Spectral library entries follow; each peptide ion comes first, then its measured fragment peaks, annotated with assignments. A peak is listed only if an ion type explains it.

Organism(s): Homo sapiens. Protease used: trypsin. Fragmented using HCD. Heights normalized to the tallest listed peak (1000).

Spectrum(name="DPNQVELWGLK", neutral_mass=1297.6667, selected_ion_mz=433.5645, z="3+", mz_values=np.array([102.056, 129.103, 130.087, 147.113, 159.092, 185.093, 212.103, 213.087, 243.110, 243.640, 244.108, 260.197, 300.171, 317.219, 327.131, 340.162, 357.193, 437.178, 438.163, 455.189, 503.298, 537.229, 554.257, 616.383, 683.303, 727.413, 745.427]), intensity_values=np.array([458, 323, 229, 598, 747, 121, 166, 117, 113, 317, 185, 186, 104, 780, 146, 208, 210, 104, 179, 857, 1000, 122, 431, 570, 283, 242, 312]), ion=["imm E", "y1-H2O", "y1-NH3", "y1", "imm W", "a2", "int PN", "b2", "int NQ", "y4-NH3++", "int WG", "y2", "int LW", "y3", "b3", "int PNQ", "int LWG", "b4-H2O", "b4-NH3", "b4", "y4", "b5-NH3", "b5", "y5", "b6", "y6-H2O", "y6"])
Conf.: 99%

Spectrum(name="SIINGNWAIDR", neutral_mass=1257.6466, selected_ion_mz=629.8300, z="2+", mz_values=np.array([159.092, 173.128, 175.119, 183.113, 201.123, 228.134, 290.146, 314.208, 403.231, 474.267, 521.261, 660.347, 774.385, 831.410, 928.428, 945.452, 1041.509, 1058.537]), intensity_values=np.array([59, 1000, 283, 42, 521, 107, 111, 47, 97, 245, 47, 191, 110, 497, 134, 851, 122, 469]), ion=["imm W", "a2", "y1", "b2-H2O", "b2", "int IN", "y2", "b3", "y3", "y4", "y9-NH3++", "y5", "y6", "y7", "y8-NH3", "y8", "y9-NH3", "y9"])
Conf.: 99%

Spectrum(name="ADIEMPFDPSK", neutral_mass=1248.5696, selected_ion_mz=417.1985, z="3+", mz_values=np.array([102.056, 104.053, 120.081, 129.103, 130.087, 147.113, 159.077, 166.102, 185.092, 187.072, 201.123, 213.087, 215.139, 216.133, 217.134, 229.119, 234.145, 243.134, 245.130, 272.160, 300.156, 313.188, 331.198, 345.677, 358.160, 360.156, 401.202, 428.215, 429.198, 446.225, 560.240, 593.294, 690.347, 821.386]), intensity_values=np.array([57, 398, 365, 157, 92, 200, 87, 45, 130, 116, 187, 37, 86, 59, 86, 76, 232, 225, 47, 61, 237, 112, 1000, 133, 92, 263, 77, 50, 226, 194, 41, 142, 356, 54]), ion=["imm E", "imm M", "imm F", "y1-H2O", "y1-NH3", "y1", "a2", "y3++", "int PS", "b2", "int DI-CO", "int DP", "int IE-CO", "y2-H2O", "int PF-CO", "int DI", "y2", "int IE", "int PF", "a3", "b3", "y3-H2O", "y3", "y6++", "int DIE", "int PFD", "a4", "y4-H2O", "b4", "y4", "b5", "y5", "y6", "y7"])
Conf.: 99%